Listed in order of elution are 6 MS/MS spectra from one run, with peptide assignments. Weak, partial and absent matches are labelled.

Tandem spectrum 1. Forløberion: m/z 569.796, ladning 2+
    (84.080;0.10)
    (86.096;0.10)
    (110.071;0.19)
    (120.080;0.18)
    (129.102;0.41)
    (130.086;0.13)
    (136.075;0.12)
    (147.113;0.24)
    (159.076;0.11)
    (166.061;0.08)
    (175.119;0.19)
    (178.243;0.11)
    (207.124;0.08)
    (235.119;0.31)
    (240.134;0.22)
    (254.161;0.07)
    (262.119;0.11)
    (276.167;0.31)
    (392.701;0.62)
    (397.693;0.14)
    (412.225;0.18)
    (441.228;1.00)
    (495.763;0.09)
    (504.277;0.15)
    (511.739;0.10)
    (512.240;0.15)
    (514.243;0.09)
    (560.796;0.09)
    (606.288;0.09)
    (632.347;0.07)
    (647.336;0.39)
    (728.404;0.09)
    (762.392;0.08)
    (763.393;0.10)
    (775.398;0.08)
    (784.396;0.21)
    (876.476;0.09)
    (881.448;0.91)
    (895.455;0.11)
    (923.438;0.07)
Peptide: GTVPHE[Methyl]VETR (fairly confident, 90%)
Explained intensity: 61%; Protein: Small ribosomal subunit protein uS5 (rpsE, A0A1P8JJQ5); Neutral mass: 1137.577 Da
Explained peaks:
    (84.080;0.10) <unassigned>
    (86.096;0.10) <unassigned>
    (110.071;0.19) <immonium H>
    (120.080;0.18) <unassigned>
    (129.102;0.41) <unassigned>
    (130.086;0.13) <unassigned>
    (136.075;0.12) <unassigned>
    (147.113;0.24) <unassigned>
    (159.076;0.11) <b2>
    (166.061;0.08) <unassigned>
    (175.119;0.19) <y1>
    (178.243;0.11) <unassigned>
    (207.124;0.08) <internal PH-CO>
    (235.119;0.31) <internal PH>
    (240.134;0.22) <b3-H2O>
    (254.161;0.07) <unassigned>
    (262.119;0.11) <unassigned>
    (276.167;0.31) <y2>
    (392.701;0.62) <y6++>
    (397.693;0.14) <unassigned>
    (412.225;0.18) <unassigned>
    (441.228;1.00) <y7++>
    (495.763;0.09) <unassigned>
    (504.277;0.15) <y4>
    (511.739;0.10) <unassigned>
    (512.240;0.15) <unassigned>
    (514.243;0.09) <unassigned>
    (560.796;0.09) <parent-H2O++>
    (606.288;0.09) <internal PHE[Methyl]VE>
    (632.347;0.07) <unassigned>
    (647.336;0.39) <y5>
    (728.404;0.09) <unassigned>
    (762.392;0.08) <unassigned>
    (763.393;0.10) <unassigned>
    (775.398;0.08) <unassigned>
    (784.396;0.21) <y6>
    (876.476;0.09) <unassigned>
    (881.448;0.91) <y7>
    (895.455;0.11) <unassigned>
    (923.438;0.07) <unassigned>

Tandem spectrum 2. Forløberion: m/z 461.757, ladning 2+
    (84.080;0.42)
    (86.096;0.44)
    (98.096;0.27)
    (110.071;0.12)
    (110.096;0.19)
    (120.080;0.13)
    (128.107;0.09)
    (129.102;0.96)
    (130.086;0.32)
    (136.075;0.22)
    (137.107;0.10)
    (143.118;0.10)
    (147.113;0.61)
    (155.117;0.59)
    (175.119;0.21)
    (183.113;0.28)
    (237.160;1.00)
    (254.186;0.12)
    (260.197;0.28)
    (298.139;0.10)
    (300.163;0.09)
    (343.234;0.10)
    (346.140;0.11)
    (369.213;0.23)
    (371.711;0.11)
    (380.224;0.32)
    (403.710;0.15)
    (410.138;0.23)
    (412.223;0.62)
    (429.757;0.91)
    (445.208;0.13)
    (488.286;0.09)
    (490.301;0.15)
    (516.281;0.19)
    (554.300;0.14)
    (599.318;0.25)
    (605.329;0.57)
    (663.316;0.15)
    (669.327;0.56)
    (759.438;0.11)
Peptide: [Delta:H(2)C(2)]-VKDFM[Oxidation]LK (fairly confident, 90%)
Explained intensity: 69%; Neutral mass: 921.499 Da
Explained peaks:
    (84.080;0.42) <immonium K-NH3>
    (86.096;0.44) <immonium L/I>
    (98.096;0.27) <a1>
    (110.071;0.12) <unassigned>
    (110.096;0.19) <unassigned>
    (120.080;0.13) <immonium F>
    (128.107;0.09) <unassigned>
    (129.102;0.96) <y1-H2O>
    (130.086;0.32) <y1-NH3>
    (136.075;0.22) <unassigned>
    (137.107;0.10) <unassigned>
    (143.118;0.10) <unassigned>
    (147.113;0.61) <y1>
    (155.117;0.59) <unassigned>
    (175.119;0.21) <unassigned>
    (183.113;0.28) <unassigned>
    (237.160;1.00) <b2-NH3>
    (254.186;0.12) <b2>
    (260.197;0.28) <y2>
    (298.139;0.10) <unassigned>
    (300.163;0.09) <unassigned>
    (343.234;0.10) <y3-CH4SO>
    (346.140;0.11) <unassigned>
    (369.213;0.23) <b3>
    (371.711;0.11) <unassigned>
    (380.224;0.32) <unassigned>
    (403.710;0.15) <unassigned>
    (410.138;0.23) <internal DFM[Oxidation]>
    (412.223;0.62) <unassigned>
    (429.757;0.91) <parent-CH4SO++>
    (445.208;0.13) <unassigned>
    (488.286;0.09) <a4>
    (490.301;0.15) <y4-CH4SO>
    (516.281;0.19) <b4>
    (554.300;0.14) <y4>
    (599.318;0.25) <b5-CH4SO>
    (605.329;0.57) <y5-CH4SO>
    (663.316;0.15) <b5>
    (669.327;0.56) <y5>
    (759.438;0.11) <unassigned>

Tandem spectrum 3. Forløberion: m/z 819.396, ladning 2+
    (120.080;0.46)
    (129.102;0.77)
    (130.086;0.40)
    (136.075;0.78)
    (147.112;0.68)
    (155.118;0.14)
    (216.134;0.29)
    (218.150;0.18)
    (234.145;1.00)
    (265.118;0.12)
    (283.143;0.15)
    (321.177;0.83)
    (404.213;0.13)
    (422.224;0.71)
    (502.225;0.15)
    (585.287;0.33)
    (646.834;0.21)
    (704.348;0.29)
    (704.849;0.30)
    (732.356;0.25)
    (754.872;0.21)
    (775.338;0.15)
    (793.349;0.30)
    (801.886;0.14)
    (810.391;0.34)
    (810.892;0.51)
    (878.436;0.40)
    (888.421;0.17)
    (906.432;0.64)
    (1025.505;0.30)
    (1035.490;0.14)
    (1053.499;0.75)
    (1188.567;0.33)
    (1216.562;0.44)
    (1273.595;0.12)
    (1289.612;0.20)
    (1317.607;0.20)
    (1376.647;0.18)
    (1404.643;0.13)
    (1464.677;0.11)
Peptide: ETN[Deamidated]RYQIFYTSSK (confident, 98%)
Explained intensity: 94%; Neutral mass: 1636.777 Da
Explained peaks:
    (120.080;0.46) <immonium F>
    (129.102;0.77) <y1-H2O>
    (130.086;0.40) <y1-NH3>
    (136.075;0.78) <immonium Y>
    (147.112;0.68) <y1>
    (155.118;0.14) <unassigned>
    (216.134;0.29) <y2-H2O>
    (218.150;0.18) <unassigned>
    (234.145;1.00) <y2>
    (265.118;0.12) <internal YT>
    (283.143;0.15) <unassigned>
    (321.177;0.83) <y3>
    (404.213;0.13) <y4-H2O>
    (422.224;0.71) <y4>
    (502.225;0.15) <b4>
    (585.287;0.33) <y5>
    (646.834;0.21) <y10++>
    (704.348;0.29) <y11++>
    (704.849;0.30) <y11++ iso1>
    (732.356;0.25) <y6>
    (754.872;0.21) <y12++>
    (775.338;0.15) <b6-H2O>
    (793.349;0.30) <b6>
    (801.886;0.14) <unassigned>
    (810.391;0.34) <parent-H2O++>
    (810.892;0.51) <parent-H2O++ iso1>
    (878.436;0.40) <a7>
    (888.421;0.17) <b7-H2O>
    (906.432;0.64) <b7>
    (1025.505;0.30) <a8>
    (1035.490;0.14) <b8-H2O>
    (1053.499;0.75) <b8>
    (1188.567;0.33) <a9>
    (1216.562;0.44) <b9>
    (1273.595;0.12) <unassigned>
    (1289.612;0.20) <a10>
    (1317.607;0.20) <b10>
    (1376.647;0.18) <a11>
    (1404.643;0.13) <b11>
    (1464.677;0.11) <unassigned>

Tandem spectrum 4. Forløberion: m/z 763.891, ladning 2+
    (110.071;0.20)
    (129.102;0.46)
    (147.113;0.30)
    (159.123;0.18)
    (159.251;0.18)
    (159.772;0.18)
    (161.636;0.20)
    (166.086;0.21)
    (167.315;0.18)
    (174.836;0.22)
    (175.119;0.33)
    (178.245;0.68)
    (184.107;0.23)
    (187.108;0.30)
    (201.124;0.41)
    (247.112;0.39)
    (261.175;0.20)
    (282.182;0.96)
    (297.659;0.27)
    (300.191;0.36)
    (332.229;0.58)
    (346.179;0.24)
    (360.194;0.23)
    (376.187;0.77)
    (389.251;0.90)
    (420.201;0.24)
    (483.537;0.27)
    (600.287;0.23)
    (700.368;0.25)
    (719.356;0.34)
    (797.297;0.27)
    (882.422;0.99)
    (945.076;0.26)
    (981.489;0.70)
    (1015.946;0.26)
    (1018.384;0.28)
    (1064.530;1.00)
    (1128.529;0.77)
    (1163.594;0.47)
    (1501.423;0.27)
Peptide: LSVVM[Oxidation]VYE[Methyl]EDGKK (tentative, 40%); alternatively LSVVM[Oxidation]VYEE[Methyl]DGKK (tentative, 40%); alternatively LSVVM[Oxidation]VYEED[Methyl]GKK (doubtful, 10%)
Same sequence; the site is what is uncertain.
Neutral mass: 1525.767 Da
Explained peaks for the first candidate:
    (110.071;0.20) <unassigned>
    (129.102;0.46) <y1-H2O>
    (147.113;0.30) <y1>
    (159.123;0.18) <unassigned>
    (159.251;0.18) <unassigned>
    (159.772;0.18) <unassigned>
    (161.636;0.20) <unassigned>
    (166.086;0.21) <unassigned>
    (167.315;0.18) <unassigned>
    (174.836;0.22) <unassigned>
    (175.119;0.33) <unassigned>
    (178.245;0.68) <unassigned>
    (184.107;0.23) <unassigned>
    (187.108;0.30) <unassigned>
    (201.124;0.41) <b2>
    (247.112;0.39) <unassigned>
    (261.175;0.20) <unassigned>
    (282.182;0.96) <b3-H2O>
    (297.659;0.27) <unassigned>
    (300.191;0.36) <b3>
    (332.229;0.58) <y3>
    (346.179;0.24) <internal VVM[Oxidation]>
    (360.194;0.23) <unassigned>
    (376.187;0.77) <unassigned>
    (389.251;0.90) <unassigned>
    (420.201;0.24) <unassigned>
    (483.537;0.27) <unassigned>
    (600.287;0.23) <unassigned>
    (700.368;0.25) <unassigned>
    (719.356;0.34) <y6>
    (797.297;0.27) <unassigned>
    (882.422;0.99) <y7>
    (945.076;0.26) <unassigned>
    (981.489;0.70) <y8>
    (1015.946;0.26) <unassigned>
    (1018.384;0.28) <unassigned>
    (1064.530;1.00) <y9-CH4SO>
    (1128.529;0.77) <y9>
    (1163.594;0.47) <y10-CH4SO>
    (1501.423;0.27) <unassigned>

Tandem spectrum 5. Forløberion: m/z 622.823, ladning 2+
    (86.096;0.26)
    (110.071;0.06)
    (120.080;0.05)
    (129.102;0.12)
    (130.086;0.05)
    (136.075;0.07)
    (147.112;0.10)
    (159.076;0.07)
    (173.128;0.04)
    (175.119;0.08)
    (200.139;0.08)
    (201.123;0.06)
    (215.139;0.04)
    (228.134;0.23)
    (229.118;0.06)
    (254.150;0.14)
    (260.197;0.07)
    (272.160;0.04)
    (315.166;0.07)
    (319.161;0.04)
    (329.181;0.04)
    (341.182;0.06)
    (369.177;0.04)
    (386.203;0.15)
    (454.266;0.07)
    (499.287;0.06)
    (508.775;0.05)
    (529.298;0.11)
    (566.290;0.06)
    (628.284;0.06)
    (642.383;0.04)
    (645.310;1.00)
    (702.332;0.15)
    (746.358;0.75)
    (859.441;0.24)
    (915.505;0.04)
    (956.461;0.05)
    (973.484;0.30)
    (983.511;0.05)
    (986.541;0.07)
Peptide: ASLNITP[Oxidation]GWNR (tentative, 45%); alternatively ASLNITPGW[Oxidation]NR (doubtful, 25%); alternatively other (doubtful, 30%)
Same sequence; the site is what is uncertain.
Neutral mass: 1243.631 Da
Explained peaks for the first candidate:
    (86.096;0.26) <immonium L/I>
    (110.071;0.06) <unassigned>
    (120.080;0.05) <unassigned>
    (129.102;0.12) <unassigned>
    (130.086;0.05) <unassigned>
    (136.075;0.07) <unassigned>
    (147.112;0.10) <unassigned>
    (159.076;0.07) <b2>
    (173.128;0.04) <internal SL-CO>
    (175.119;0.08) <y1>
    (200.139;0.08) <internal LN-CO>
    (201.123;0.06) <internal SL>
    (215.139;0.04) <internal IT>
    (228.134;0.23) <internal LN>
    (229.118;0.06) <unassigned>
    (254.150;0.14) <b3-H2O>
    (260.197;0.07) <unassigned>
    (272.160;0.04) <b3>
    (315.166;0.07) <internal SLN>
    (319.161;0.04) <unassigned>
    (329.181;0.04) <internal NIT>
    (341.182;0.06) <unassigned>
    (369.177;0.04) <b4-NH3>
    (386.203;0.15) <b4>
    (454.266;0.07) <unassigned>
    (499.287;0.06) <b5>
    (508.775;0.05) <unassigned>
    (529.298;0.11) <unassigned>
    (566.290;0.06) <unassigned>
    (628.284;0.06) <y5-NH3>
    (642.383;0.04) <unassigned>
    (645.310;1.00) <y5>
    (702.332;0.15) <unassigned>
    (746.358;0.75) <y6>
    (859.441;0.24) <y7>
    (915.505;0.04) <unassigned>
    (956.461;0.05) <y8-NH3>
    (973.484;0.30) <y8>
    (983.511;0.05) <unassigned>
    (986.541;0.07) <unassigned>

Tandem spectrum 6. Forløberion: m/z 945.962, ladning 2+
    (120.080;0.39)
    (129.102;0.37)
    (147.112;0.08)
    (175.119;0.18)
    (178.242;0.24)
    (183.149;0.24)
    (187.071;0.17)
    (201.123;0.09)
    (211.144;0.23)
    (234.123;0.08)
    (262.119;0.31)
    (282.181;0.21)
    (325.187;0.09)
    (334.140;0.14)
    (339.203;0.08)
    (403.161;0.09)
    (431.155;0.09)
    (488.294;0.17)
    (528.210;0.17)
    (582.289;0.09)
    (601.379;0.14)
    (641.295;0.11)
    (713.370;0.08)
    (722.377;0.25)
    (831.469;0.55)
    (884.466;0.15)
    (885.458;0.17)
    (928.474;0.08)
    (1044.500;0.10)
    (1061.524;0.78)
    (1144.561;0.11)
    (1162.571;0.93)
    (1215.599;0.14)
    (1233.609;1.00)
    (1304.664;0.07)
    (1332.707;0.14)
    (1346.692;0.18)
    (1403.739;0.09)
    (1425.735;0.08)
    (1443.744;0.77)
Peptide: GEFNPLATN[Deamidated]DTELGKQR (fairly confident, 95%)
Explained intensity: 82%; Neutral mass: 1889.909 Da
Explained peaks:
    (120.080;0.39) <immonium F>
    (129.102;0.37) <unassigned>
    (147.112;0.08) <unassigned>
    (175.119;0.18) <y1>
    (178.242;0.24) <unassigned>
    (183.149;0.24) <internal PL-CO>
    (187.071;0.17) <b2>
    (201.123;0.09) <unassigned>
    (211.144;0.23) <internal PL>
    (234.123;0.08) <internal FN-CO>
    (262.119;0.31) <internal FN>
    (282.181;0.21) <internal PLA>
    (325.187;0.09) <internal NPL>
    (334.140;0.14) <b3>
    (339.203;0.08) <unassigned>
    (403.161;0.09) <unassigned>
    (431.155;0.09) <b4-NH3>
    (488.294;0.17) <y4>
    (528.210;0.17) <b5-NH3>
    (582.289;0.09) <unassigned>
    (601.379;0.14) <y5>
    (641.295;0.11) <b6-NH3>
    (713.370;0.08) <y13-H2O++>
    (722.377;0.25) <y13++>
    (831.469;0.55) <y7>
    (884.466;0.15) <unassigned>
    (885.458;0.17) <unassigned>
    (928.474;0.08) <unassigned>
    (1044.500;0.10) <y9-NH3>
    (1061.524;0.78) <y9>
    (1144.561;0.11) <y10-H2O>
    (1162.571;0.93) <y10>
    (1215.599;0.14) <y11-H2O>
    (1233.609;1.00) <y11>
    (1304.664;0.07) <unassigned>
    (1332.707;0.14) <unassigned>
    (1346.692;0.18) <y12>
    (1403.739;0.09) <unassigned>
    (1425.735;0.08) <y13-H2O>
    (1443.744;0.77) <y13>

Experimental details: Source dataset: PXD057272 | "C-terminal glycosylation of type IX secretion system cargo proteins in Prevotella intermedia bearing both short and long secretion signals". This sample is of Prevotella intermedia ATCC 25611 = DSM 20706 origin. Proteins were digested with trypsin. The experiment used Orbitrap Fusion Lumos as its mass spectrometer.